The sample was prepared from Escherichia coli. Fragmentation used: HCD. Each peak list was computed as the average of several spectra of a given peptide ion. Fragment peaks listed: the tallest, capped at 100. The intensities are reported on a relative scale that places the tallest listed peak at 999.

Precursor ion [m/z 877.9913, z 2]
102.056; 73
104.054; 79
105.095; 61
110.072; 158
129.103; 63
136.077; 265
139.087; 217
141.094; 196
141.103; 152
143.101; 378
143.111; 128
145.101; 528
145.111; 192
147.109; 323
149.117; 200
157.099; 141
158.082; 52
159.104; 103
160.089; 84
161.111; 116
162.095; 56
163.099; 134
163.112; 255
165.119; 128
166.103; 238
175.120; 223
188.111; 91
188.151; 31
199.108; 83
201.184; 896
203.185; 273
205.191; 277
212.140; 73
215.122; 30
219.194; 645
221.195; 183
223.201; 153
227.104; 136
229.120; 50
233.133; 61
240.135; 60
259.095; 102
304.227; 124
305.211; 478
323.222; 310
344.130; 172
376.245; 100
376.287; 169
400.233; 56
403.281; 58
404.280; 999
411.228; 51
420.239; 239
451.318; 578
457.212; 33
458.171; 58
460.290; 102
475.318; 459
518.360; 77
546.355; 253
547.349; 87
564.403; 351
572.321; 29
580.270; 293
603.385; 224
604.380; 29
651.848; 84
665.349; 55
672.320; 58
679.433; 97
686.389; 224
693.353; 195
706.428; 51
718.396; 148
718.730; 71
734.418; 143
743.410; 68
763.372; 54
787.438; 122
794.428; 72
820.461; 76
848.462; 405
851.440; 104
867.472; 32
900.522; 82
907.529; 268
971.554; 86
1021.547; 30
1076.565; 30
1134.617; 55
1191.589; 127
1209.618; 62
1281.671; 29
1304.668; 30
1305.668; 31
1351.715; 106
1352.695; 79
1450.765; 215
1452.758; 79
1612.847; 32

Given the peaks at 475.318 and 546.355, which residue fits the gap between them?
The distance between the peaks is 71.037, which fits the residue mass of alanine (A), 71.037.

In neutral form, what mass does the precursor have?
By the relation M = (m/z − 1.00728) × 2, M is 1753.968 Da.

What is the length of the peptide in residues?
Its length is 11 residues.

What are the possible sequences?
#1 [+304.2054]-VAAGMNPMDLK[+304.2054] (firm)

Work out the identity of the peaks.
mz,ion
451.318,y(1)
564.403,y(2)
679.433,y(3)
907.529,y(5)
1021.547,y(6)
1209.618,y(8)
1351.715,y(10)
404.280,b(1)
475.318,b(2)
546.355,b(3)
603.385,b(4)
734.418,b(5)
848.462,b(6)
1076.565,b(8)
1191.589,b(9)
1304.668,b(10)
1134.617,y(7)-H2O
376.287,a(1)
518.360,a(3)
706.428,a(5)
820.461,a(6)
344.130,int. PMD
457.212,int. PMDL
458.171,int. NPMD
104.054,imm M
305.211,cleaved tag
547.349,b(3) iso1
604.380,b(4) iso1
1305.668,b(10) iso1

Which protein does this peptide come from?
Chaperonin GroEL (groEL, P0A6F5), residues 107 to 117.

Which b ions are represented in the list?
b1, b2, b3, b4, b5, b6, b8, b9 and b10.

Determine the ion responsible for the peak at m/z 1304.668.
m/z 1304.668 is b(10): the first 10 residues (VAAGMNPMDL), charge 1+.

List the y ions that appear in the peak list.
y1, y2, y3, y5, y6, y8 and y10.